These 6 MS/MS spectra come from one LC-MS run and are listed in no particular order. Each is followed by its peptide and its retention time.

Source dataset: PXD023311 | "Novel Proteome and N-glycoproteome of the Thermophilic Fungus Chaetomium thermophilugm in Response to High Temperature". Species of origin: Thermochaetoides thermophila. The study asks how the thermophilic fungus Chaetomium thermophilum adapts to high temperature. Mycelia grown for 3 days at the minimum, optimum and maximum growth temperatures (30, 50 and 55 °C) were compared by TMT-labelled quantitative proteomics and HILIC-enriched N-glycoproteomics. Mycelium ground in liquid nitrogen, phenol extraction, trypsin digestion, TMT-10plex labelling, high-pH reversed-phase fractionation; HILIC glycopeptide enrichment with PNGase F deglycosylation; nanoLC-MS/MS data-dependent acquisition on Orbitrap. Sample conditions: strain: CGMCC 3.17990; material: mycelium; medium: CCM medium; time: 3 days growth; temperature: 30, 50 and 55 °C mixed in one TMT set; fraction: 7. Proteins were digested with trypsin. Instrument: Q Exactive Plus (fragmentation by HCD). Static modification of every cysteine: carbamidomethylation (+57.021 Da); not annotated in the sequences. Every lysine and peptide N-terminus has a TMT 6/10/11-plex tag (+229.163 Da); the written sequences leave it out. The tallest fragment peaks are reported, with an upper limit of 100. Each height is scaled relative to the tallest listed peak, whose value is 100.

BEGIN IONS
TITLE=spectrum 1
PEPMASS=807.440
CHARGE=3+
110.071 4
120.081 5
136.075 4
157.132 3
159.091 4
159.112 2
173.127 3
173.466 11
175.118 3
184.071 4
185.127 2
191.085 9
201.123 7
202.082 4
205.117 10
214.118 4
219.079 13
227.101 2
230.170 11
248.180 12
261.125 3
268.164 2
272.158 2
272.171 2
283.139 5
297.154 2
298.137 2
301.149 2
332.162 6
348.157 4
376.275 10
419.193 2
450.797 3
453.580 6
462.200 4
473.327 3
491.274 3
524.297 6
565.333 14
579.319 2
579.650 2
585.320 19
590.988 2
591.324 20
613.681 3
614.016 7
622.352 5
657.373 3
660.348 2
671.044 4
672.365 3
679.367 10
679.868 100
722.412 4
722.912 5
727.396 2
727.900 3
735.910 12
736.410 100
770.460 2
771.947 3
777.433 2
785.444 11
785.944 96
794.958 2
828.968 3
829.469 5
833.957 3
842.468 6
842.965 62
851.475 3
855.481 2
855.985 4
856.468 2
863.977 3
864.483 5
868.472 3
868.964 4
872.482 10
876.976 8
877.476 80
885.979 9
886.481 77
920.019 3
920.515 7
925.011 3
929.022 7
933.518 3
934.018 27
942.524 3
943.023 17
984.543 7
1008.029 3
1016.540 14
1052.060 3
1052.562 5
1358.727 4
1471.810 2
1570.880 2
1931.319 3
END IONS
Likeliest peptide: ALKENDNDIVNSIM[Oxidation]ALSV (99%)
What each peak is:
157.132,internal AL-CO
173.127,internal SI-CO
184.071,internal NS-H2O
185.127,internal AL
191.085,internal M[Oxidation]A-CO
201.123,internal SI
202.082,internal NS
205.117,y2
214.118,internal VN
219.079,internal M[Oxidation]A
230.170,tag ion
261.125,internal IM[Oxidation]
272.158,internal ALS
283.139,internal VNS-H2O
301.149,internal VNS
332.162,internal IM[Oxidation]A
348.157,internal SIM[Oxidation]
419.193,internal SIM[Oxidation]A
450.797,b4^2+
462.200,internal NSIM[Oxidation]
565.333,b6^2+
622.352,b7^2+
679.868,b8^2+
727.900,b9-NH3^2+
736.410,b9^2+
777.433,b10-NH3^2+
785.944,b10^2+
833.957,b11-H2O^2+
842.965,b11^2+
877.476,b12-H2O^2+
886.481,b12^2+
934.018,b13-H2O^2+
943.023,b13^2+
1008.029,b14-NH3^2+
1016.540,b14^2+
1052.060,b15^2+
1052.562,b15^2+ M+1
1358.727,b8
1471.810,b9
1570.880,b10
RT: 32.2 min

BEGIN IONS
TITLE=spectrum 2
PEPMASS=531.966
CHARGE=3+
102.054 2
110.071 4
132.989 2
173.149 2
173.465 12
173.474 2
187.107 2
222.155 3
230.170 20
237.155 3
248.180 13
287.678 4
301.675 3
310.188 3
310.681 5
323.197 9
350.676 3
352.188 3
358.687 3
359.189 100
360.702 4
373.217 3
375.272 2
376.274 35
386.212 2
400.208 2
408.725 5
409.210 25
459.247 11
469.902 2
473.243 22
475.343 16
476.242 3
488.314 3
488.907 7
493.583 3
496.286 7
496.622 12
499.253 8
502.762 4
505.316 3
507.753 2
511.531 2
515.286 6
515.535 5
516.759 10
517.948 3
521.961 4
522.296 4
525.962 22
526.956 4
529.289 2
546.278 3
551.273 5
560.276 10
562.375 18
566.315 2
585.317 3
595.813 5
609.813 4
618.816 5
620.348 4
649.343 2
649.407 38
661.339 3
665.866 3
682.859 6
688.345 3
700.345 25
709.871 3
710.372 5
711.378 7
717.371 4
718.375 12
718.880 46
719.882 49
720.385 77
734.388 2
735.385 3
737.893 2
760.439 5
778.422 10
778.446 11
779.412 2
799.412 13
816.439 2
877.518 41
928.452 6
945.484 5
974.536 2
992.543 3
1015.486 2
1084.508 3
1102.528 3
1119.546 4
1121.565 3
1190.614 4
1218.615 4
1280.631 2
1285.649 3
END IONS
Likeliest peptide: SREDVESSVK (99%)
What each peak is:
102.054,imm. E
187.107,internal SV
230.170,tag ion
237.155,b2^2+
301.675,b3^2+
350.676,b4-NH3^2+
359.189,b4^2+
376.274,y1
400.208,b5-NH3^2+
408.725,b5^2+
473.243,b6^2+
475.343,y2
507.753,b7-H2O^2+
516.759,b7^2+
525.962,parent-H2O^3+
551.273,b8-H2O^2+
560.276,b8^2+
562.375,y3
585.317,b3-NH3
609.813,b9^2+
649.407,y4
700.345,b4-NH3
717.371,b4
760.439,y5-H2O
778.446,y5
799.412,b5-NH3
816.439,b5
877.518,y6
928.452,b6-NH3
945.484,b6
974.536,y7-H2O
992.543,y7
1015.486,b7-NH3
1102.528,b8-NH3
1119.546,b8
1190.614,a9
1218.615,b9
RT: 10.2 min

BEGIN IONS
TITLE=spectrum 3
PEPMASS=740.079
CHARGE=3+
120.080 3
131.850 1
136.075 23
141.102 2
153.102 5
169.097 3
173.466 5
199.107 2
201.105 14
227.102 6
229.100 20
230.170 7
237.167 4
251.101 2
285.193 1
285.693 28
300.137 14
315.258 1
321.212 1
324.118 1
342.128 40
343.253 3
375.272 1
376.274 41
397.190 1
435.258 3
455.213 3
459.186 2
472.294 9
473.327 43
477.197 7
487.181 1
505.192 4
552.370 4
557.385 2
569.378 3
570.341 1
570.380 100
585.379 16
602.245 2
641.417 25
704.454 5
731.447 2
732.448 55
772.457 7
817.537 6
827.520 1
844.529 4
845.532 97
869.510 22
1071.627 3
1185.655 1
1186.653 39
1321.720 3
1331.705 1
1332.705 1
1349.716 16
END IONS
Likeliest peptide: LELFLPEDYPMAPPK (99%)
What each peak is:
120.080,imm. F
136.075,imm. Y
141.102,internal AP-CO
169.097,internal AP
199.107,internal PE-CO
201.105,internal PM-CO
227.102,internal PE
229.100,internal PM
230.170,tag ion
237.167,y2^2+
285.693,y3^2+
300.137,internal PMA
315.258,a1
321.212,y4^2+
324.118,internal PED-H2O
342.128,internal PED
343.253,b1
376.274,y1
397.190,internal PMAP
435.258,y6^2+
455.213,internal LPED
472.294,b2
473.327,y2
505.192,internal PEDY
552.370,y3-H2O
557.385,a3
570.380,y3
585.379,b3
602.245,internal PEDYP
641.417,y4
704.454,a4
732.448,b4
772.457,y5
817.537,a5
827.520,b5-H2O
845.532,b5
869.510,y6
1071.627,b7
1186.653,b8
1321.720,a9
1331.705,b9-H2O
1332.705,b9-H2O M+1
1349.716,b9
RT: 34.2 min

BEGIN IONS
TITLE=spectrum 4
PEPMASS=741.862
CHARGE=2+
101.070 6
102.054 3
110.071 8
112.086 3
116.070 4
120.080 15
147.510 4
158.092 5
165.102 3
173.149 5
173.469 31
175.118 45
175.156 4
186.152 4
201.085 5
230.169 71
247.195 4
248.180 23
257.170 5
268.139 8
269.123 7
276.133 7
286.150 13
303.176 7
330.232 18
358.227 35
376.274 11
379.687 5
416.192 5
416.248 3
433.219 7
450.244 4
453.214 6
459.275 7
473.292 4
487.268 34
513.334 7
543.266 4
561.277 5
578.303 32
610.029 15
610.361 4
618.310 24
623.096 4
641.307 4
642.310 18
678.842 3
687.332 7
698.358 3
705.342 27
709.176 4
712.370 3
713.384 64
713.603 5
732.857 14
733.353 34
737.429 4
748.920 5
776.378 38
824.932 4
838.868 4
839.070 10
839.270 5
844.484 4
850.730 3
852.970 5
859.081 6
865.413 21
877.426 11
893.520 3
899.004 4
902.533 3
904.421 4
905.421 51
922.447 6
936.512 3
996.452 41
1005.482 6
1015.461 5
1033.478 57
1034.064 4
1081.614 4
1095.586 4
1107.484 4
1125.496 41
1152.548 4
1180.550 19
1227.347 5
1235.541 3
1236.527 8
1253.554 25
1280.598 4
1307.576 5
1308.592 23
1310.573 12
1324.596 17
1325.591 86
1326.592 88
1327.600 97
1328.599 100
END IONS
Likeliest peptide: QEMSAEQFQR (99%)
What each peak is:
101.070,imm. Q
102.054,imm. E
112.086,imm. R-NH3
120.080,imm. F
158.092,y1-NH3
175.118,y1
201.085,internal AE
230.169,tag ion
276.133,internal QF
286.150,y2-NH3
303.176,y2
330.232,a1
358.227,b1
450.244,y3
459.275,a2
487.268,b2
561.277,y4-NH3
578.303,y4
618.310,b3
687.332,b4-H2O
705.342,b4
732.857,parent-H2O^2+
733.353,parent-NH3^2+
776.378,b5
865.413,y7
877.426,a6
905.421,b6
996.452,y8
1005.482,a7
1015.461,b7-H2O
1033.478,b7
1107.484,y9-H2O
1125.496,y9
1152.548,a8
1180.550,b8
RT: 14.1 min

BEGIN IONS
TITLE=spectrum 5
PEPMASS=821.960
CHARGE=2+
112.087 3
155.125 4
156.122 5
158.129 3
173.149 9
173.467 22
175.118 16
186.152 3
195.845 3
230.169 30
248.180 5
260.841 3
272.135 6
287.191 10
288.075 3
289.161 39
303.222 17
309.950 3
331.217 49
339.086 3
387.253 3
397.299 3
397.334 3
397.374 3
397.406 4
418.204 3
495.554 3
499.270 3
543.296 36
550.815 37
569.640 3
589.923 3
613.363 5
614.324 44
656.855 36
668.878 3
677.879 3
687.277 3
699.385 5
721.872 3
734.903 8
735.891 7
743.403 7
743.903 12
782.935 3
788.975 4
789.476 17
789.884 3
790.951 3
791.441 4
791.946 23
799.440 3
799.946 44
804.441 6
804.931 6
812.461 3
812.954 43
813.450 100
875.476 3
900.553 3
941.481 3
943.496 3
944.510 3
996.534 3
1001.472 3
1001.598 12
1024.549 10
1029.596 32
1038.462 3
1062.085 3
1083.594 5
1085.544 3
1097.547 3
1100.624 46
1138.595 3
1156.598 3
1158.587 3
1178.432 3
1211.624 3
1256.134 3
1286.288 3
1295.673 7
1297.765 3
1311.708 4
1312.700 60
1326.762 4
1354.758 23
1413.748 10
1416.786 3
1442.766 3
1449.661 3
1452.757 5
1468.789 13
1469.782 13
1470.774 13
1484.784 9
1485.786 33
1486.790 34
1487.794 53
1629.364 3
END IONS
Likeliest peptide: TPDKEPVENR (99%)
What each peak is:
112.087,imm. R-NH3
175.118,y1
230.169,tag ion
272.135,y2-NH3
289.161,y2
303.222,a1
331.217,b1
418.204,y3
543.296,b3
550.815,y7^2+
613.363,b7^2+
614.324,y5
656.855,y9^2+
668.878,b8-H2O^2+
677.879,b8^2+
699.385,internal PDKE
734.903,b9^2+
812.954,parent-H2O^2+
813.450,parent-NH3^2+
900.553,b4
1001.598,a5
1029.596,b5
1083.594,y7-NH3
1100.624,y7
1295.673,y9-NH3
1312.700,y9
1326.762,a8
1354.758,b8
1468.789,b9
1469.782,b9 M+1
1470.774,b9 M+2
RT: 9.0 min

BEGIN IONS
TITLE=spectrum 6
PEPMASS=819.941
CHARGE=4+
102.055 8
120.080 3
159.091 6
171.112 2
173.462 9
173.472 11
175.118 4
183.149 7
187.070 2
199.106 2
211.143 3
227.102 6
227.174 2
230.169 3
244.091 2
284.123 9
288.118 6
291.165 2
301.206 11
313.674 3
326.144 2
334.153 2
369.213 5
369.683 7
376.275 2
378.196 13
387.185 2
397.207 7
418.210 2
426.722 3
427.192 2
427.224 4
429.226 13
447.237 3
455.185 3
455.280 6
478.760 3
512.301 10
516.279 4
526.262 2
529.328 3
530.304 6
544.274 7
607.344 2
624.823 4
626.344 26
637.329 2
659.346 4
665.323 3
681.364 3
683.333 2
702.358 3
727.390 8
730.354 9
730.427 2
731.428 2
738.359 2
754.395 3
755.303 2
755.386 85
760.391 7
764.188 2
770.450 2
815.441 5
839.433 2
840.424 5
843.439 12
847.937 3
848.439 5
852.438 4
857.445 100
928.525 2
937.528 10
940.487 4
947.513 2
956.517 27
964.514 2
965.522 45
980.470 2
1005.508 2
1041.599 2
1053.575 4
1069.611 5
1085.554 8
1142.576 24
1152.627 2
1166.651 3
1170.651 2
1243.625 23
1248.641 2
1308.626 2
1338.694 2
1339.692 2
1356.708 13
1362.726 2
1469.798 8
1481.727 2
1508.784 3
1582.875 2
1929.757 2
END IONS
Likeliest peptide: APGGNEPLPEGLFWLLLTGEVPTEQQVR (99%)
What each peak is:
102.055,imm. E
120.080,imm. F
159.091,imm. W
171.112,internal GL
175.118,y1
183.149,internal PL-CO
187.070,internal EG
199.106,internal PT
211.143,internal PL
227.102,internal EP
227.174,internal LL
230.169,tag ion
244.091,internal NE
284.123,internal PEG
288.118,internal TGE
301.206,b1
326.144,internal PGGN
334.153,internal FW
387.185,internal TGEV
397.207,internal LPEG
429.226,y7^2+
447.237,internal LFW
455.185,internal PGGNE
455.280,b3
478.760,y8^2+
512.301,b4
530.304,y4
544.274,internal PEGLF
607.344,internal PLPEGL
626.344,b5
659.346,y5
683.333,internal PTEQQV
727.390,a6
730.354,internal PEGLFW
738.359,b6-NH3
755.386,b6
760.391,y6
815.441,parent-H2O^4+
839.433,y7-H2O
840.424,y7-NH3
852.438,b7
857.445,y7
937.528,a8
947.513,b8-H2O
956.517,y8
965.522,b8
1085.554,y9
1142.576,y10
1243.625,y11
1248.641,b11
1338.694,y12-H2O
1339.692,y12-NH3
1356.708,y12
1469.798,y13
1508.784,b13
1582.875,y14
RT: 38.2 min